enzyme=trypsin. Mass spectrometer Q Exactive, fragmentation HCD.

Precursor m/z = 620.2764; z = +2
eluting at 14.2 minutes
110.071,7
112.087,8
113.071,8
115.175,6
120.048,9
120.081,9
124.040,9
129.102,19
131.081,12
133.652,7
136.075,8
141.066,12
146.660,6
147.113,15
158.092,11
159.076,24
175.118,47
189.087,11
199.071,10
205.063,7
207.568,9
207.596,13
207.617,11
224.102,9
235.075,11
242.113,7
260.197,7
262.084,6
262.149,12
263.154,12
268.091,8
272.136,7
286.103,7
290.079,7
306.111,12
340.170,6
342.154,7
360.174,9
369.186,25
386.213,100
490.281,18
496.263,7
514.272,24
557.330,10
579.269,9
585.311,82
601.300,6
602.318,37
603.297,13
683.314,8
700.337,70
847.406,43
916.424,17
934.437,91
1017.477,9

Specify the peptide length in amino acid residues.
11 residues in total.

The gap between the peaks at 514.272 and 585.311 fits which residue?
A difference of 71.039 is observed; it matches alanine (A), residue mass 71.037.

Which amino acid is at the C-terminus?
That is arginine (R).

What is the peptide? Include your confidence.
TGM[Oxidation]SFDAQPNR [99%]

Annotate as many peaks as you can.
immonium R-NH3	112.087
immonium F	120.081
a2	131.081
b2-H2O	141.066
y1-NH3	158.092
b2	159.076
y1	175.118
int GM[Oxidation]	205.063
int M[Oxidation]S	235.075
b3-CH4SO	242.113
y2-NH3	272.136
b3	306.111
y6-NH3++	342.154
y3-NH3	369.186
y3	386.213
y4-H2O	496.263
y4	514.272
y5	585.311
y6-NH3	683.314
y6	700.337
y7	847.406
y8-H2O	916.424
y8	934.437
y9-CH4SO	1017.477

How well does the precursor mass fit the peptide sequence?
+2.6 ppm, based on a calculated m/z of 620.2748.

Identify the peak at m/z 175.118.
The peak at m/z 175.118 belongs to y1, i.e. the last residue (R), charge 1+.